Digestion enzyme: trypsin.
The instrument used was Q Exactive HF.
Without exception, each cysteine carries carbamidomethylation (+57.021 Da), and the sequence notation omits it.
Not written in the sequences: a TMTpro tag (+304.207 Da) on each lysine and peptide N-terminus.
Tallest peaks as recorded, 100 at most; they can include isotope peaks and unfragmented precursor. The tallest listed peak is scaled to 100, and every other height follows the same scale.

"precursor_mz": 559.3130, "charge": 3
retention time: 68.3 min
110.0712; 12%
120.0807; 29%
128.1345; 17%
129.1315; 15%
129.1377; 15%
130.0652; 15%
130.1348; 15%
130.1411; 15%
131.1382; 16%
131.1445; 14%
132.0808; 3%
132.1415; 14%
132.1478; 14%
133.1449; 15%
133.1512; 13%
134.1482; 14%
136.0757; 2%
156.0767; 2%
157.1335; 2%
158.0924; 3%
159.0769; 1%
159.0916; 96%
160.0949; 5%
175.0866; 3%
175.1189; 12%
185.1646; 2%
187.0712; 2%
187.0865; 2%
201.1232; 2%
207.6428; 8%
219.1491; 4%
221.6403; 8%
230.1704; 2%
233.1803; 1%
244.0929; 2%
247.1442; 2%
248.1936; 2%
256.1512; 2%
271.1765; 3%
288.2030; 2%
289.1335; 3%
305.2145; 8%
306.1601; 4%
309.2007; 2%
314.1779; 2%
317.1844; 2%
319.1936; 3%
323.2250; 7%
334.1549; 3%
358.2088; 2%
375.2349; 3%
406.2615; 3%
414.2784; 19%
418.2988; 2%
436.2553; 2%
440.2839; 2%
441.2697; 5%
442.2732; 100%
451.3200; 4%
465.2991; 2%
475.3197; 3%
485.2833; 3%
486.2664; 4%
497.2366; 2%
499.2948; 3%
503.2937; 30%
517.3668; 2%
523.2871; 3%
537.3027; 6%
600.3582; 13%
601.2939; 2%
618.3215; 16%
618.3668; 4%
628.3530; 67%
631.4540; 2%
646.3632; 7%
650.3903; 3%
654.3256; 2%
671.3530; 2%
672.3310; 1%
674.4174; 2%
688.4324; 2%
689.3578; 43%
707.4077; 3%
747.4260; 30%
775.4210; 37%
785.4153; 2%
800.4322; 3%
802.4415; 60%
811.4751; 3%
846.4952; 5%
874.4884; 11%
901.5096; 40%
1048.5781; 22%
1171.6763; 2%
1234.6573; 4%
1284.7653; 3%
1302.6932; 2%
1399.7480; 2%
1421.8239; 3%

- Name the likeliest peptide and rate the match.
  HWFVLADQSLR (99%)

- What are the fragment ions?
  175.1189  y1 +R
288.2030  y2 +L
375.2349  y3 +S
503.2937  y4 +Q
618.3215  y5 +D
689.3578  y6 +A
802.4415  y7 +L
901.5096  y8 +V
1048.5781  y9 +F
1234.6573  y10 +W
442.2732  b1 +H
221.6403  b1 2+
628.3530  b2 +W
775.4210  b3 +F
874.4884  b4 +V
158.0924  y1-NH3
271.1765  y2-NH3
358.2088  y3-NH3
485.2833  y4-H2O
486.2664  y4-NH3
601.2939  y5-NH3
671.3530  y6-H2O
672.3310  y6-NH3
785.4153  y7-NH3
414.2784  a1
600.3582  a2
747.4260  a3
846.4952  a4
159.0769  int(AD-CO)
187.0712  int(AD)
201.1232  int(SL)
219.1491  int(FV-CO)
244.0929  int(DQ)
247.1442  int(FV)
306.1601  int(WF-CO)
334.1549  int(WF)
110.0712  imm H
120.0807  imm F
159.0916  imm W
305.2145  tag ion
128.1345  reporter ion
129.1315  reporter ion
129.1377  reporter ion
130.1348  reporter ion
130.1411  reporter ion
131.1382  reporter ion
131.1445  reporter ion
132.1415  reporter ion
132.1478  reporter ion
133.1449  reporter ion
133.1512  reporter ion
134.1482  reporter ion
160.0949  imm W iso1

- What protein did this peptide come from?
  Myosin phosphatase Rho-interacting protein (Mprip, Q9ERE6), residues 410 to 420.

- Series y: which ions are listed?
  y1, y2, y3, y4, y5, y6, y7, y8, y9 and y10.